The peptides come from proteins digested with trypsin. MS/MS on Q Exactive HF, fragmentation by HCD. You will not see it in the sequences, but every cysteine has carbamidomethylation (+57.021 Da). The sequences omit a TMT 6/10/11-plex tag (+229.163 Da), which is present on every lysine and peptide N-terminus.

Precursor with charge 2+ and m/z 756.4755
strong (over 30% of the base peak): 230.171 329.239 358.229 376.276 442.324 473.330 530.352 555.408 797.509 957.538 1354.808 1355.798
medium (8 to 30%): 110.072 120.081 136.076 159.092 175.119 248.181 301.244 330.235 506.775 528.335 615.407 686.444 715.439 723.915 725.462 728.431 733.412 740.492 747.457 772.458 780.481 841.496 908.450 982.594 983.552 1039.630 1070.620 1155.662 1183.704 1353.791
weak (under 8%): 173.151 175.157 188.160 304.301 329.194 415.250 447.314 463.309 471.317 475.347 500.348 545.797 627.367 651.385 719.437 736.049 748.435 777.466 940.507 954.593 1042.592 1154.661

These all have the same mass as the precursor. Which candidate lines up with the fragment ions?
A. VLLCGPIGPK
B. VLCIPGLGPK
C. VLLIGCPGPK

Pick A, VLLCGPIGPK. b and y ions matched: 15 for A, 11 for B and 11 for C.

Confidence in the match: 0.99
Ions assigned:
y1 +K 376.276
y2 +P 473.330
y3 +G 530.352
y5 +PI 740.492
y6 +G 797.509
y7 +C 957.538
y8 +L 1070.620
y9 +L 1183.704
b1 +V 329.239
b2 +L 442.324
b3 +L 555.408
b4 +C 715.439
b5 +G 772.458
b7 +PI 982.594
b8 +G 1039.630
y6-NH3 780.481
y7-NH3 940.507
a1 301.244
tag ion 230.171